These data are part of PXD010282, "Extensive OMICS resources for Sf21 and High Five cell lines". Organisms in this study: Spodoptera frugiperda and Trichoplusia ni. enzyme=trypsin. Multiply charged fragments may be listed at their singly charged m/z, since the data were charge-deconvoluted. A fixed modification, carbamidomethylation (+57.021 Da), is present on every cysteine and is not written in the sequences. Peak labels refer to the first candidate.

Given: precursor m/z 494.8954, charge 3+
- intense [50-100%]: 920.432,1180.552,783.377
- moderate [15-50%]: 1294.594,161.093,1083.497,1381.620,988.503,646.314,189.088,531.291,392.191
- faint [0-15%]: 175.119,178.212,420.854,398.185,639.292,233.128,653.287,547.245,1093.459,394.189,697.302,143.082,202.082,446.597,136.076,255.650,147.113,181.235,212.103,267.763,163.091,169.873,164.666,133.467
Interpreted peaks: 175.12 y1 +R | 531.29 y4 +QLD | 646.31 y5 +D | 783.38 y6 +H | 392.19 y6²⁺ | 920.43 y7 +H | 1083.50 y8 +Y | 1180.55 y9 +P | 394.19 y9³⁺ | 1294.59 y10 +N | 1381.62 y11 +S | 189.09 b2 +TS | 639.29 y10-NH3²⁺ | 161.09 a2 | 202.08 internal SN | 212.10 internal NP | 398.19 internal PYH | 136.08 Y immonium
Candidate peptides:
#1 TSNPYHHDQLDR, 99%
Molecular formula: C62H91N21O22
Share of listed intensity explained: 83%
Backbone bonds with an ion: 9 of 11
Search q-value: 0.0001
Measured neutral mass: 1481.664 Da